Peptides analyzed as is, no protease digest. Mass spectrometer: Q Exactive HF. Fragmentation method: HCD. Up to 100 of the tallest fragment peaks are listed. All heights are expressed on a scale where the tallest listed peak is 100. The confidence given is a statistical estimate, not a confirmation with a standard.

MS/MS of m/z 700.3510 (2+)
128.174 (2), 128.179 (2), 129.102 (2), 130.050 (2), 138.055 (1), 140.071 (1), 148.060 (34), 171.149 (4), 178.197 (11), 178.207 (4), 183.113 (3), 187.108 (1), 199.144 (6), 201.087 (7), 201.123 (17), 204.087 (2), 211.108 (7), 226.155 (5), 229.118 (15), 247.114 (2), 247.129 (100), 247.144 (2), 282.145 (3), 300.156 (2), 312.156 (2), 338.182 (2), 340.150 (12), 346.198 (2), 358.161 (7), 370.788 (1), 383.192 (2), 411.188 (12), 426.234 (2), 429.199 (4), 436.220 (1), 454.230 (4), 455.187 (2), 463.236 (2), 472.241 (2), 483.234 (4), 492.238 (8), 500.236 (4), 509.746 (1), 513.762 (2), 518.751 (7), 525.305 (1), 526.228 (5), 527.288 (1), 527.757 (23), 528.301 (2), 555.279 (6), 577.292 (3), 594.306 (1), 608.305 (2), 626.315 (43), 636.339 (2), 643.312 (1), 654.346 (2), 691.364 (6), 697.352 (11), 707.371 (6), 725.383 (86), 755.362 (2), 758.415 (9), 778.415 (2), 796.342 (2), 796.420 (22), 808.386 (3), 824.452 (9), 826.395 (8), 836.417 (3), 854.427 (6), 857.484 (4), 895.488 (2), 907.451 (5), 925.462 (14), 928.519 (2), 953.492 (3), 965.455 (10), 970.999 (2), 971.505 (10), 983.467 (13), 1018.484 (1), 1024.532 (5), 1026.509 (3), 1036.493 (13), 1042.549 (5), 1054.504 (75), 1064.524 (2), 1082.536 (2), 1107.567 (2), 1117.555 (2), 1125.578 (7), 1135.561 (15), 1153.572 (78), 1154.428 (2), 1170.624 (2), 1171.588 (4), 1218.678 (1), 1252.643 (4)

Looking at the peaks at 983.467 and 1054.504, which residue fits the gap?
The gap equals 71.037 and corresponds to alanine (A), which has a residue mass of 71.037.

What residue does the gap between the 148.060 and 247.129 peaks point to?
Delta = 99.069; match: valine (V) (residue mass 99.068).

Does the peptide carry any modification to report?
No, none to report.

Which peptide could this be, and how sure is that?
* EVEAPKAEEAVVE	99%

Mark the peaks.
130.050 y1-H2O+; 148.060 y1+; 171.149 internal-VV-CO; 199.144 internal-VV; 201.087 internal-EA; 201.123 a2+; 211.108 b2-H2O+; 226.155 internal-PK; 229.118 b2+; 247.129 y2+; 282.145 internal-VEA-H2O; 300.156 internal-VEA; 340.150 b3-H2O+; 346.198 y3+; 358.161 b3+; 411.188 b4-H2O+; 426.234 internal-EAPK; 429.199 b4+; 483.234 b9-H2O++; 492.238 b9++; 518.751 b10-H2O++; 527.757 b10++; 555.279 internal-PKAEE; 577.292 b11++; 626.315 internal-PKAEEA; 636.339 b6-H2O+; 654.346 b6+; 707.371 b7-H2O+; 725.383 b7+; 836.417 b8-H2O+; 854.427 b8+; 953.492 y9-H2O+; 965.455 b9-H2O+; 971.505 y9+; 983.467 b9+; 1024.532 y10-H2O+; 1026.509 a10+; 1036.493 b10-H2O+; 1042.549 y10+; 1054.504 b10+; 1125.578 a11+; 1135.561 b11-H2O+; 1153.572 b11+; 1171.588 y11+; 1252.643 b12+